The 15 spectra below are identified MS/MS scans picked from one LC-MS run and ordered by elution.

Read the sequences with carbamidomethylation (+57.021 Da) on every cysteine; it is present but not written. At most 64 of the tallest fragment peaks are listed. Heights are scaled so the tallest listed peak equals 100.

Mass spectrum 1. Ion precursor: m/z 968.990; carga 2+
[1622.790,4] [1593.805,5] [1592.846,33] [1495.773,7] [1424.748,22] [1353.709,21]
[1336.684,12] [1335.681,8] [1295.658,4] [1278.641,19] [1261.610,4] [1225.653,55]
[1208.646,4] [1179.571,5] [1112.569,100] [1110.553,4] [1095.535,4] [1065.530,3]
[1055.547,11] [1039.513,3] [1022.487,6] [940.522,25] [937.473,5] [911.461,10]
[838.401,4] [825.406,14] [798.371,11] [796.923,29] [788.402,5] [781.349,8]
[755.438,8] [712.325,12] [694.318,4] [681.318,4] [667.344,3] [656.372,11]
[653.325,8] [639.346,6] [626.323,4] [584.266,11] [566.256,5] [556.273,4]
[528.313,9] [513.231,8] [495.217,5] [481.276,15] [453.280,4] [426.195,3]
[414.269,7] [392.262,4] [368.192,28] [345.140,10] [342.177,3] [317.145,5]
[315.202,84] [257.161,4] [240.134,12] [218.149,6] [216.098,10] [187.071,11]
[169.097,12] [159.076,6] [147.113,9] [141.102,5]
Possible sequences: {"SAGEPAAQIGDGQVQNVPAK": "99%"}
Measured neutral mass: 1935.965 Da
Peak assignments: y1 at 147.113; y2 at 218.149; y3 at 315.202; y4 at 414.269; y5 at 528.313; y6 at 656.372; y7 at 755.438; y9 at 940.522; y10 at 1055.547; y11 at 1112.569; y12 at 1225.653; y13 at 1353.709; y14 at 1424.748; y15 at 1495.773; y16 at 1592.846; y16²⁺ at 796.923; b2 at 159.076; b3 at 216.098; b4 at 345.140; b6 at 513.231; b7 at 584.266; b8 at 712.325; b9 at 825.406; b17 at 1622.790; y6-NH3 at 639.346; y11-NH3 at 1095.535; y13-NH3 at 1336.684; y16-NH3²⁺ at 788.402; b6-H2O at 495.217; b7-H2O at 566.256; b8-H2O at 694.318; a4 at 317.145; a7 at 556.273; PA-CO internal at 141.102; PA internal at 169.097; GE internal at 187.071; PAA internal at 240.134; VQN internal at 342.177; PAAQ internal at 368.192; PAAQI internal at 481.276

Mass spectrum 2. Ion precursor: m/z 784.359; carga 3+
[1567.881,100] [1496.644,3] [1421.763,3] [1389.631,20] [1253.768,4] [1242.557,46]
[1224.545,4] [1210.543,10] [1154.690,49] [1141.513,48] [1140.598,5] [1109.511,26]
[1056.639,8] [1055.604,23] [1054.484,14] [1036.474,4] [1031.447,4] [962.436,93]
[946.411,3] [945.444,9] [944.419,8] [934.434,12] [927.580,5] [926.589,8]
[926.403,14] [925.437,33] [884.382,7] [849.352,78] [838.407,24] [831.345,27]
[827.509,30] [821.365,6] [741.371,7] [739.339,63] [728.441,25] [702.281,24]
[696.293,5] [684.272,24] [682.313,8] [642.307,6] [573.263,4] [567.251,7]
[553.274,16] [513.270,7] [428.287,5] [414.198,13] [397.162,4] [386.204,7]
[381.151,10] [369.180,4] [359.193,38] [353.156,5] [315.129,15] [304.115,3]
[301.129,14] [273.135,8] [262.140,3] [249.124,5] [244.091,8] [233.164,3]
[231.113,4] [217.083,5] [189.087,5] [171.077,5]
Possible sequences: {"HYNEGTFLFTSESVGEGHPDK": "99%"}
Measured neutral mass: 2350.055 Da
Peak assignments: y2 at 262.140; y3 at 359.193; y5 at 553.274; y6 at 682.313; y7 at 739.339; y8 at 838.407; y9 at 925.437; y10 at 1054.484; y11 at 1141.513; y12 at 1242.557; y13 at 1389.631; b2 at 301.129; b6 at 702.281; b7 at 849.352; b8 at 962.436; b9 at 1109.511; b10 at 1210.543; y10-H2O at 1036.474; y12-H2O at 1224.545; b3-H2O at 397.162; b6-H2O at 684.272; b7-H2O at 831.345; b8-H2O at 944.419; b13-NH3 at 1496.644; a2 at 273.135; TS-H2O internal at 171.077; TS internal at 189.087; SE internal at 217.083; TF-H2O internal at 231.113; TF internal at 249.124; SES internal at 304.115; GEGH internal at 381.151
Apparently also in the isolation window: GADAVVEVVGSRPALK, 2+, precursor 784.44. Ions: b3 at 244.091; b4 at 315.129; b5 at 414.198; y4 at 428.287; b6 at 513.270; b7 at 642.307; y7 at 728.441; y8 at 827.509; b12 at 1140.598; y11 at 1154.690

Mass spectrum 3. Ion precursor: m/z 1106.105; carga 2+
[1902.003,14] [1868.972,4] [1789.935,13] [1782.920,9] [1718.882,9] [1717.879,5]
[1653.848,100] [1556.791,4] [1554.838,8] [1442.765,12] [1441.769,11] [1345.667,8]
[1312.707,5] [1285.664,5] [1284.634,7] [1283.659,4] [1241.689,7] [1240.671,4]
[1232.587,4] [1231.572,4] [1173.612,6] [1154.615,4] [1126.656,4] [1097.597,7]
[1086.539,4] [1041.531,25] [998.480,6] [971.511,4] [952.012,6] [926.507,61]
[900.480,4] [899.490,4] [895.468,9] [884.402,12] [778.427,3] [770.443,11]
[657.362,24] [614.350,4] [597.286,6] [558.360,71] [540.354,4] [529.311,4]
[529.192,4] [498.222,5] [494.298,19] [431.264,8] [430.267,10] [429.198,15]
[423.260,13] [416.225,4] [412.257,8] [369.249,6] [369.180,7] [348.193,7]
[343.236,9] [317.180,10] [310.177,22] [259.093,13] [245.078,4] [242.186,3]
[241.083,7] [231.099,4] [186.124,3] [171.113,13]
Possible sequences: {"KLTSKPSNDDLLEIYALYK": "99%"}
Measured neutral mass: 2210.195 Da
Peak assignments: y2 at 310.177; y3 at 423.260; y4 at 494.298; y5 at 657.362; y6 at 770.443; y7 at 899.490; y10 at 1240.671; y13 at 1556.791; y14 at 1653.848; y16 at 1868.972; b2 at 242.186; b3 at 343.236; b4 at 430.267; b5 at 558.360; b9 at 971.511; b10 at 1086.539; b12 at 1312.707; b13 at 1441.769; b14 at 1554.838; b15 at 1717.879; b17 at 1902.003; b4-H2O at 412.257; b5-H2O at 540.354; prec-NH3²⁺ at 1097.597; TSK internal at 317.180; IYA internal at 348.193; PSNDD internal at 529.192; b13 M+1 at 1442.765; b15 M+1 at 1718.882

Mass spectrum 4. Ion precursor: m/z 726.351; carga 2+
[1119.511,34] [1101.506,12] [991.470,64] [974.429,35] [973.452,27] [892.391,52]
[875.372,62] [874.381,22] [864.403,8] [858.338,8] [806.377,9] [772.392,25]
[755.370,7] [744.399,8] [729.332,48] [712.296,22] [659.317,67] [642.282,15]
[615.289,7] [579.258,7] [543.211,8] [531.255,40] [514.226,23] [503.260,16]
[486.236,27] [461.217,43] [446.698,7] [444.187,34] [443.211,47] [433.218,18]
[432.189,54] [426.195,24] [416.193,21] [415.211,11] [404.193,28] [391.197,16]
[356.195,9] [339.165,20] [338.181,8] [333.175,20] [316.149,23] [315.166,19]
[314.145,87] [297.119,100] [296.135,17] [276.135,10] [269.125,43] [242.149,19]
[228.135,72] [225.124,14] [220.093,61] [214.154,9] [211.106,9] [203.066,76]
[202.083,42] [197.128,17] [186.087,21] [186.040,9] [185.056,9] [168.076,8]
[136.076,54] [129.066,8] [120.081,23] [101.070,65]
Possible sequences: {"QGQFPGNYVQLNS": "99%"}
Measured neutral mass: 1450.687 Da
Peak assignments: y2 at 220.093; y3 at 333.175; b2 at 186.087; b3 at 314.145; b4 at 461.217; b6 at 615.289; b7 at 729.332; b8 at 892.391; b9 at 991.470; b10 at 1119.511; y2-H2O at 202.083; y2-NH3 at 203.066; y3-H2O at 315.166; y3-NH3 at 316.149; b2-H2O at 168.076; b3-H2O at 296.135; b3-NH3 at 297.119; b4-H2O at 443.211; b4-NH3 at 444.187; b7-NH3 at 712.296; b8-H2O at 874.381; b8-NH3 at 875.372; b9-H2O at 973.452; b9-NH3 at 974.429; b10-H2O at 1101.506; a1 at 101.070; a4 at 433.218; a8 at 864.403; QL-CO internal at 214.154; VQ internal at 228.135; QL internal at 242.149; PGN internal at 269.125; QF internal at 276.135; QLN internal at 356.195; YVQ internal at 391.197; FPGN internal at 416.193; PGNY internal at 432.189; PGNYV internal at 531.255; PGNYVQ internal at 659.317; immonium F at 120.081; immonium Y at 136.076

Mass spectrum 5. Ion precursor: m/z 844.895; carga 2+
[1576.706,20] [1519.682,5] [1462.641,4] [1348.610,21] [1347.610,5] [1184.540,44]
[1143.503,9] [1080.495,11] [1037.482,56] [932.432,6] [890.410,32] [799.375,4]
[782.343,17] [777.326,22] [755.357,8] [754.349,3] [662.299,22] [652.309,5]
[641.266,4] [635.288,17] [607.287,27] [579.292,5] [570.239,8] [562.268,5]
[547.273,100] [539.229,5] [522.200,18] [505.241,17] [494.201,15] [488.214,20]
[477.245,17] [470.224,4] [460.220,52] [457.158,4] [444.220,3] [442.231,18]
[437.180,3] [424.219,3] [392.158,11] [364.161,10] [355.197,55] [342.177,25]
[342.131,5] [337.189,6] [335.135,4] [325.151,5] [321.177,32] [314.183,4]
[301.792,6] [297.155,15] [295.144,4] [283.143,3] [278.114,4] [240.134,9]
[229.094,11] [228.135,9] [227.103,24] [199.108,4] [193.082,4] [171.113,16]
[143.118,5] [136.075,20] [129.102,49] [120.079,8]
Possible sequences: {"LGGNYFFLDDPEKSS": "99%"}
Measured neutral mass: 1687.775 Da
Peak assignments: y2 at 193.082; y3 at 321.177; y5 at 547.273; y6 at 662.299; y7 at 777.326; y8 at 890.410; y9 at 1037.482; y10 at 1184.540; y11 at 1347.610; b2 at 171.113; b3 at 228.135; b4 at 342.177; b5 at 505.241; b6 at 652.309; b7 at 799.375; b4-NH3 at 325.151; b5-NH3 at 488.214; b6-NH3 at 635.288; a2 at 143.118; a4 at 314.183; a5 at 477.245; PE-CO internal at 199.108; PE internal at 227.103; GGN internal at 229.094; NY internal at 278.114; FF internal at 295.144; GNY internal at 335.135; PEK-H2O internal at 337.189; DPE internal at 342.131; PEK internal at 355.197; GGNY internal at 392.158; PEKS internal at 442.231; DDPE internal at 457.158; DPEK internal at 470.224; immonium F at 120.079; immonium Y at 136.075

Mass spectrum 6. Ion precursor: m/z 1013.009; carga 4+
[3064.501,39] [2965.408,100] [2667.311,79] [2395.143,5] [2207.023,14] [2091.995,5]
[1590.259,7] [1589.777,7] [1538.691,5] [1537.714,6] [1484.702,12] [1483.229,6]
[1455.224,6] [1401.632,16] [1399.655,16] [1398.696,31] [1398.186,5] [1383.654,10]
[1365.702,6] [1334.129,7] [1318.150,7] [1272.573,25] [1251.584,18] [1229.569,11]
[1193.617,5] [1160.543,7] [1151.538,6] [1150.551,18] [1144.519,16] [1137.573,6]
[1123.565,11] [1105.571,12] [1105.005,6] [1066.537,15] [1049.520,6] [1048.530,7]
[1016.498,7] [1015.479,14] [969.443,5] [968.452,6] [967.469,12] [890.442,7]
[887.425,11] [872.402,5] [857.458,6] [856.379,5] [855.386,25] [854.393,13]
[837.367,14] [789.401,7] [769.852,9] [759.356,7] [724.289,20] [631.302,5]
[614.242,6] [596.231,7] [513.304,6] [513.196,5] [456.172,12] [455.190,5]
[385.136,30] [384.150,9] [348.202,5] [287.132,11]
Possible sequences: {"QASDAGTQLLVGLGAPLHLDVAQQQHQQEQQQQQEAR": "90%"}
Measured neutral mass: 4048.007 Da
Peak assignments: y5 at 631.302; y6 at 759.356; y7 at 887.425; y8 at 1015.479; y9 at 1144.519; y10 at 1272.573; y12 at 1537.714; y17 at 2091.995; y18 at 2207.023; y19²⁺ at 1160.543; y22 at 2667.311; y22²⁺ at 1334.129; y24²⁺ at 1398.186; y26 at 2965.408; y26²⁺ at 1483.229; y27 at 3064.501; b3 at 287.132; b9 at 872.402; y19-H2O²⁺ at 1151.538; b4-H2O at 384.150; b4-NH3 at 385.136; b5-H2O at 455.190; b5-NH3 at 456.172; b6-NH3 at 513.196; b7-NH3 at 614.242; b9-H2O at 854.393; b9-NH3 at 855.386; b10-H2O at 967.469; b10-NH3 at 968.452; b11-H2O at 1066.537; b12-H2O at 1123.565; b15-NH3 at 1365.702; PLH internal at 348.202

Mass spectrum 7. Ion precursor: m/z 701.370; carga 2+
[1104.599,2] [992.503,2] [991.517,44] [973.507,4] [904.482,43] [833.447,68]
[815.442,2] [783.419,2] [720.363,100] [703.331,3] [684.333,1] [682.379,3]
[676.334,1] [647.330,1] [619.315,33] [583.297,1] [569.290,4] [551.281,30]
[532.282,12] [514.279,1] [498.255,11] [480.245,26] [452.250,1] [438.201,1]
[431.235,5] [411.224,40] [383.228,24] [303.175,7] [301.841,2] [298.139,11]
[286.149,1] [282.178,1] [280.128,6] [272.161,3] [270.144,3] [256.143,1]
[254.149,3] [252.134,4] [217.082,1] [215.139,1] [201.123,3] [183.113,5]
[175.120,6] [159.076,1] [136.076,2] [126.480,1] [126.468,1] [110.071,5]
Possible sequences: {"(pyro)-QSVLSAITSTQQR": "99%"}
Measured neutral mass: 1400.725 Da
Peak assignments: y1 at 175.120; y2 at 303.175; y3 at 431.235; y4 at 532.282; y5 at 619.315; y6 at 720.363; y7 at 833.447; y8 at 904.482; y9 at 991.517; y10 at 1104.599; b3 at 298.139; b4 at 411.224; b5 at 498.255; b6 at 569.290; b7 at 682.379; b8 at 783.419; y2-NH3 at 286.149; y6-NH3 at 703.331; y7-H2O at 815.442; y9-H2O at 973.507; b3-H2O at 280.128; b5-H2O at 480.245; b6-H2O at 551.281; a3 at 270.144; a4 at 383.228; SA internal at 159.076; LS-H2O internal at 183.113; LS internal at 201.123; IT internal at 215.139; LSA-H2O internal at 254.149; LSA internal at 272.161

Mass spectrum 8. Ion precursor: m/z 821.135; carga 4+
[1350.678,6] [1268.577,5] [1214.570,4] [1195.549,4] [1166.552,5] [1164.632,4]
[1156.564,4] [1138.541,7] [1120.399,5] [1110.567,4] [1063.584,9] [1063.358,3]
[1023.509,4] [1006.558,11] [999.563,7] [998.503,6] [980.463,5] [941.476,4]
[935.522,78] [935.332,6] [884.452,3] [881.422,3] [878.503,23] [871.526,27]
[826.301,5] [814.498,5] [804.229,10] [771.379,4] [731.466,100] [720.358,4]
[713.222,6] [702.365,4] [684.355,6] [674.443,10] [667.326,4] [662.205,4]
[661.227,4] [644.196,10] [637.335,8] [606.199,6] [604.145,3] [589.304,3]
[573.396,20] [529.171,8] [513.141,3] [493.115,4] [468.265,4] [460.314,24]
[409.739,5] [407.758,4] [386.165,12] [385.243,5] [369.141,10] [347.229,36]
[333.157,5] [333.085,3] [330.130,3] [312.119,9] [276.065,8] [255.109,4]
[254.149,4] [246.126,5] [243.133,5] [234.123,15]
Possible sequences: {"EAEGCDCLQGFQITHSLGGGTGAGM(ox)GTLLISK": "90%"}
Measured neutral mass: 3280.511 Da
Peak assignments: y3 at 347.229; y4 at 460.314; y5 at 573.396; y6 at 674.443; y7 at 731.466; y8 at 878.503; y9 at 935.522; y9²⁺ at 468.265; y10 at 1006.558; y11 at 1063.584; y12 at 1164.632; b3 at 330.130; b6 at 662.205; b8 at 935.332; b10 at 1120.399; y8-CH4SO at 814.498; y9-CH4SO at 871.526; b3-H2O at 312.119; b4-H2O at 369.141; b5-H2O at 529.171; b6-H2O at 644.196; b7-H2O at 804.229; CD internal at 276.065; GCD internal at 333.085; QGF internal at 333.157; GTLL internal at 385.243; GCDC internal at 493.115

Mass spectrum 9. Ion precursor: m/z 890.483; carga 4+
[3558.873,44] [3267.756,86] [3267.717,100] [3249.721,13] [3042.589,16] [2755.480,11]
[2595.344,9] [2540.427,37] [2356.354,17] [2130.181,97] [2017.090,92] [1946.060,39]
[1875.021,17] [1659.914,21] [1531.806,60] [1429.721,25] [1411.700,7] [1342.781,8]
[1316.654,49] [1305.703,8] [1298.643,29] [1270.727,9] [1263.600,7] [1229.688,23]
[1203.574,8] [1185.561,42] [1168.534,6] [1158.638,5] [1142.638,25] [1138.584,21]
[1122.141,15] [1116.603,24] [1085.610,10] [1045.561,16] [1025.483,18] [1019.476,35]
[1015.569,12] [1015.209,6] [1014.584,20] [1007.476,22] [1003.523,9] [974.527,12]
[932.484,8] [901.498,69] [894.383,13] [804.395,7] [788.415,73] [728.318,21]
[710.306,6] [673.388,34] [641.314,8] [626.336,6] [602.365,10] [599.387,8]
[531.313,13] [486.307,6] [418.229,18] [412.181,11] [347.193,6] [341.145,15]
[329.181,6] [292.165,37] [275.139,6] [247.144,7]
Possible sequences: {"YKPQDATTNPSLILAASKKPEYGALLDAAIAEAK": "99%"}
Measured neutral mass: 3557.903 Da
Peak assignments: y3 at 347.193; y4 at 418.229; y5 at 531.313; y7 at 673.388; y8 at 788.415; y9 at 901.498; y10 at 1014.584; y11 at 1085.610; y12 at 1142.638; y13 at 1305.703; y15 at 1531.806; y16 at 1659.914; y18 at 1875.021; y19 at 1946.060; y20 at 2017.090; y21 at 2130.181; y22²⁺ at 1122.141; y23 at 2356.354; y25 at 2540.427; y25²⁺ at 1270.727; y27 at 2755.480; y30 at 3042.589; y32 at 3267.756; b2 at 292.165; b7 at 804.395; b9 at 1019.476; b11 at 1203.574; b12 at 1316.654; b13 at 1429.721; y3-H2O at 329.181; y32-H2O at 3249.721; b2-NH3 at 275.139; b11-H2O at 1185.561; b12-H2O at 1298.643; b13-H2O at 1411.700; PQD internal at 341.145; PQDA internal at 412.181

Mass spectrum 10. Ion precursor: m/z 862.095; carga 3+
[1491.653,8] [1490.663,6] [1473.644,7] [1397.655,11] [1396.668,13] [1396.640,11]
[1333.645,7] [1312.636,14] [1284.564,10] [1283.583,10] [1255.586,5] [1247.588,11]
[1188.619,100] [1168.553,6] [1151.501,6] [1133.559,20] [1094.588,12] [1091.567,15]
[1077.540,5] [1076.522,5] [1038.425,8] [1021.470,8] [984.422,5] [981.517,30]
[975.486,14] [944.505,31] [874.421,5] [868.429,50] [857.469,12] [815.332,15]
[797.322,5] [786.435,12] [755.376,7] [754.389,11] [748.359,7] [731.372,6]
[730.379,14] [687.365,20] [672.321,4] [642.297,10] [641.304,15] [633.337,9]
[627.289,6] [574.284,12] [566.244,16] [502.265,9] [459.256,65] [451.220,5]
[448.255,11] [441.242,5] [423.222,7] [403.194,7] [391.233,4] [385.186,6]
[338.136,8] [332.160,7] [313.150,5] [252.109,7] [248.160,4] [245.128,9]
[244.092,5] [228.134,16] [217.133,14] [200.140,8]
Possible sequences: {"HNLEFINILNENGTLNDNAGPFK": "99%"}
Measured neutral mass: 2583.263 Da
Peak assignments: y3 at 391.233; y4 at 448.255; y6 at 633.337; y7 at 748.359; y9 at 975.486; y10 at 1076.522; y11 at 1133.559; y12 at 1247.588; y14 at 1490.663; b2 at 252.109; b5 at 641.304; b6 at 754.389; b7 at 868.429; b8 at 981.517; b9 at 1094.588; y5-NH3 at 502.265; y14-NH3 at 1473.644
Apparently also in the isolation window: EGLSSGHM(ox)PGSINIPFSAVLDPNTK, 3+, precursor 862.10. Ions: y2 at 248.160; y4 at 459.256; y5 at 574.284; y6 at 687.365; y7 at 786.435; b8 at 815.332; y8 at 857.469; y9 at 944.505; y10 at 1091.567; y11 at 1188.619; b14 at 1396.640

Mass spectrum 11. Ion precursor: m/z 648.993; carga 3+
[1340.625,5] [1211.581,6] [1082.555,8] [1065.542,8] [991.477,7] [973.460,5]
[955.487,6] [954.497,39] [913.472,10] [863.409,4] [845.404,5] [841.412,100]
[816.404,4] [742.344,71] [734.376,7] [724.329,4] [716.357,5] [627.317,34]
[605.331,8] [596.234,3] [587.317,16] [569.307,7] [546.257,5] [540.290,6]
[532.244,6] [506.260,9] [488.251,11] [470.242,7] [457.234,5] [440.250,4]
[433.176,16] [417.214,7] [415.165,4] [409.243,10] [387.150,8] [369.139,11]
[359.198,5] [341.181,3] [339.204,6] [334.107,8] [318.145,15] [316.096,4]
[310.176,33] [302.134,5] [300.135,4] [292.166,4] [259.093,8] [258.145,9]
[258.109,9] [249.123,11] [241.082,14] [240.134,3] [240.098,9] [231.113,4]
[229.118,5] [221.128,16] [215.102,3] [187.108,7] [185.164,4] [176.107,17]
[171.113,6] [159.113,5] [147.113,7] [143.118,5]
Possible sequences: {"FTSVAVEEQIVDSMVYK": "99%"}
Measured neutral mass: 1943.957 Da
Peak assignments: y1 at 147.113; y2 at 310.176; y3 at 409.243; y4 at 540.290; y5 at 627.317; y6 at 742.344; y7 at 841.412; y8 at 954.497; y9 at 1082.555; y10 at 1211.581; y11 at 1340.625; b2 at 249.123; b5 at 506.260; b6 at 605.331; b7 at 734.376; b8 at 863.409; b9 at 991.477; y2-H2O at 292.166; y6-H2O at 724.329; y9-NH3 at 1065.542; b2-H2O at 231.113; b3-H2O at 318.145; b4-H2O at 417.214; b5-H2O at 488.251; b6-H2O at 587.317; b7-H2O at 716.357; b8-H2O at 845.404; b9-H2O at 973.460; a2 at 221.128; VA-CO internal at 143.118; SV-CO internal at 159.113; VA internal at 171.113; SV internal at 187.108; VD internal at 215.102; VE internal at 229.118; EQ-H2O internal at 240.098; SVA-H2O internal at 240.134; EE-H2O internal at 241.082; EQ internal at 258.109; SVA internal at 258.145; EE internal at 259.093; VDS internal at 302.134; DSM-H2O internal at 316.096; DSM internal at 334.107; EEQ-H2O internal at 369.139; EEQ internal at 387.150; VDSM internal at 433.176

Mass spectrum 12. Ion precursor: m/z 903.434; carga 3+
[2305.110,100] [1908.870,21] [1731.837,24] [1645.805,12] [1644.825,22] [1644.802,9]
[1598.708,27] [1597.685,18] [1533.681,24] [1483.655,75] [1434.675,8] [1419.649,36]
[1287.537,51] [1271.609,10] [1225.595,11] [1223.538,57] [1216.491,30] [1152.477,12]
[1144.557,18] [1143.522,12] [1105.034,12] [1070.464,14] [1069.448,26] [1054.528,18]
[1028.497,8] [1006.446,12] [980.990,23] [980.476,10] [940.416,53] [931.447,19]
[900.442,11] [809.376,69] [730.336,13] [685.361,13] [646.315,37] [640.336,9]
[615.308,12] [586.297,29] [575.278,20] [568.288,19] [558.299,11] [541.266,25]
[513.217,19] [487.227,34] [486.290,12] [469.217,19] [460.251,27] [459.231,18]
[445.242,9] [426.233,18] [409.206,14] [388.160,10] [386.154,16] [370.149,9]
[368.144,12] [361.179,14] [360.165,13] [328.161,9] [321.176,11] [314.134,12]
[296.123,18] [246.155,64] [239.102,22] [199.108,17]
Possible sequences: {"GGSWVVVDPTINPVAM(ox)EMYADVDAR": "90%"}
Measured neutral mass: 2707.280 Da
Peak assignments: y2 at 246.155; y3 at 361.179; y4 at 460.251; y5 at 575.278; y6 at 646.315; y7 at 809.376; y8 at 940.416; y9 at 1069.448; y10 at 1216.491; y11 at 1287.537; y13 at 1483.655; y14 at 1597.685; y17 at 1908.870; b4 at 388.160; b5 at 487.227; b6 at 586.297; b7 at 685.361; y11-CH4SO at 1223.538; y13-CH4SO at 1419.649; b4-H2O at 370.149; b5-H2O at 469.217; b6-H2O at 568.288; b10-H2O at 980.476; a4 at 360.165; a5 at 459.231; a6 at 558.299; PT internal at 199.108; DPT-H2O internal at 296.123; DPT internal at 314.134; PTIN internal at 426.233

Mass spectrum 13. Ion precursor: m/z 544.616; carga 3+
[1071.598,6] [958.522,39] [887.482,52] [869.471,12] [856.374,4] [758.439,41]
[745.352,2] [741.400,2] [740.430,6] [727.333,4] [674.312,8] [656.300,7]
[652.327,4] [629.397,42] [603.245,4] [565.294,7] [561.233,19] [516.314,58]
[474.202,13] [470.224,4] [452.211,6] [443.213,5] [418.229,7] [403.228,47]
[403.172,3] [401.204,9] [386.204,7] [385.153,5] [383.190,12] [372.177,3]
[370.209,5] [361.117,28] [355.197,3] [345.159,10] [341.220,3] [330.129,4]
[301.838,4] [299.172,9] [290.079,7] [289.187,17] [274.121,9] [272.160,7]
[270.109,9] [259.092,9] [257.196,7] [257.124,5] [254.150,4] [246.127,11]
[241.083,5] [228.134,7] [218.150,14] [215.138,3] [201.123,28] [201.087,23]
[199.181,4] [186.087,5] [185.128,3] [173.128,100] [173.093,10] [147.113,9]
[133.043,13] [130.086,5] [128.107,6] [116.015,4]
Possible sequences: {"SIAECLAEELINAAK": "99%"}
Measured neutral mass: 1630.826 Da
Peak assignments: y1 at 147.113; y2 at 218.150; y3 at 289.187; y4 at 403.228; y5 at 516.314; y6 at 629.397; y7 at 758.439; y8 at 887.482; y9 at 958.522; y10 at 1071.598; b2 at 201.123; b3 at 272.160; b4 at 401.204; b5 at 561.233; b6 at 674.312; b7 at 745.352; y1-NH3 at 130.086; y4-NH3 at 386.204; y7-H2O at 740.430; y8-H2O at 869.471; b3-H2O at 254.150; b4-H2O at 383.190; b6-H2O at 656.300; a2 at 173.128; AE-CO internal at 173.093; IA internal at 185.128; NA internal at 186.087; AE internal at 201.087; IN internal at 228.134; EE-H2O internal at 241.083; CL-CO internal at 246.127; NAA internal at 257.124; EE internal at 259.092; CL internal at 274.121; EC internal at 290.079; INA internal at 299.172; AEE internal at 330.129; LIN internal at 341.220; CLA internal at 345.159; AEC internal at 361.117; INAA internal at 370.209; EEL internal at 372.177; LAEE internal at 443.213; IAEC internal at 474.202; immonium C(cam) at 133.043

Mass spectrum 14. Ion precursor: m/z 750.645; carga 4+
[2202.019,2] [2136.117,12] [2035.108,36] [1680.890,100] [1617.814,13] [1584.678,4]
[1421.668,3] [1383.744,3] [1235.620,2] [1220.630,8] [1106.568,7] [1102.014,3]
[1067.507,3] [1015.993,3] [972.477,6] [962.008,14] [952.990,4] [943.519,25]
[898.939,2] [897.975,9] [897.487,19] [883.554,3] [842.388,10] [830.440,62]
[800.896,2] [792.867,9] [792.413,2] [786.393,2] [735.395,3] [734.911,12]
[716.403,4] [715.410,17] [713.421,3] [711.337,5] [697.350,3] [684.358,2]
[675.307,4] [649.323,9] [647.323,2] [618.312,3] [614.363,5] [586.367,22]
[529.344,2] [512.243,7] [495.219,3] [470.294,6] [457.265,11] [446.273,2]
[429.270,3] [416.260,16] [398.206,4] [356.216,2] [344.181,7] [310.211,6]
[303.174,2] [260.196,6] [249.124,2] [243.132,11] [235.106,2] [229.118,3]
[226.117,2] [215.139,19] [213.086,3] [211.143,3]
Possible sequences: {"LDKLPLGFTFSYPATQNYIDEGILQR": "90%"}
Measured neutral mass: 2998.551 Da
Peak assignments: y2 at 303.174; y3 at 416.260; y4 at 529.344; y5 at 586.367; y6 at 715.410; y7 at 830.440; y8 at 943.519; y9 at 1106.568; y10 at 1220.630; y14 at 1617.814; b2 at 229.118; b4 at 470.294; y14-NH3²⁺ at 800.896; FSYP internal at 495.219; PATQN internal at 512.243; PATQNY internal at 675.307
Apparently also in the isolation window: ITLELPDGQWVDRLPAWIK, 3+, precursor 750.75. Ions: b2 at 215.139; y2 at 260.196; y3 at 446.273; b4 at 457.265; y5 at 614.363; y7 at 883.554; y14 at 1680.890

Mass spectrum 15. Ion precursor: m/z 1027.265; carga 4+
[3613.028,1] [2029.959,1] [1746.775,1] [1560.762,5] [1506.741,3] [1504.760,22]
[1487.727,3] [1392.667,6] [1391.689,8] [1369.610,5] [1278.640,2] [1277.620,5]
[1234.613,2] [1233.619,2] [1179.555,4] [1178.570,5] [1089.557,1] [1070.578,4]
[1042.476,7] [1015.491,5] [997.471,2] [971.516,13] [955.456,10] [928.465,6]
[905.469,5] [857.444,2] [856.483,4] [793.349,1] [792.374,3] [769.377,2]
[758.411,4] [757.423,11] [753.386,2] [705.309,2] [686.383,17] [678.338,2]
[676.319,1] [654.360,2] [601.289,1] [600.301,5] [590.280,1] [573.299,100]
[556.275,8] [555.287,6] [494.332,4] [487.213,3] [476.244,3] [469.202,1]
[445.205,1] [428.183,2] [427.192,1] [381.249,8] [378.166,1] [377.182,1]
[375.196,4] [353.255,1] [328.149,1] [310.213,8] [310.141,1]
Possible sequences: {"TDAQAIKEASYVNIPVIALCDADSPTEYVDVAIPTNNK": "90%"}
Measured neutral mass: 4105.031 Da
Peak assignments: y3 at 375.196; y4 at 476.244; y5 at 573.299; y6 at 686.383; y7 at 757.423; y8 at 856.483; y9 at 971.516; y10 at 1070.578; y14 at 1560.762; b5 at 487.213; b6 at 600.301; b8 at 857.444; b9 at 928.465; b10 at 1015.491; b11 at 1178.570; b12 at 1277.620; b13 at 1391.689; b14 at 1504.760; y5-H2O at 555.287; y5-NH3 at 556.275; b5-H2O at 469.202; b14-NH3 at 1487.727; PTE-H2O internal at 310.141; IPV internal at 310.213; PTE internal at 328.149; YVN internal at 377.182; YVD internal at 378.166; PVIA internal at 381.249; PTNN internal at 427.192; PVIAL internal at 494.332; PTEYV internal at 590.280; PVIALC internal at 654.360; PTEYVD internal at 705.309

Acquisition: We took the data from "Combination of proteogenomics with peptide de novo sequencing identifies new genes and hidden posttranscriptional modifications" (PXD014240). The sample was taken from Sordaria macrospora. Conditions of this sample: strain: R19027 (wild type); genotype: wild type; genome: PRJNA391581; material: mycelium; time: 7 days; medium: BMM liquid medium; method: trypsin digestion, pH 8. Protease for the digest: trypsin.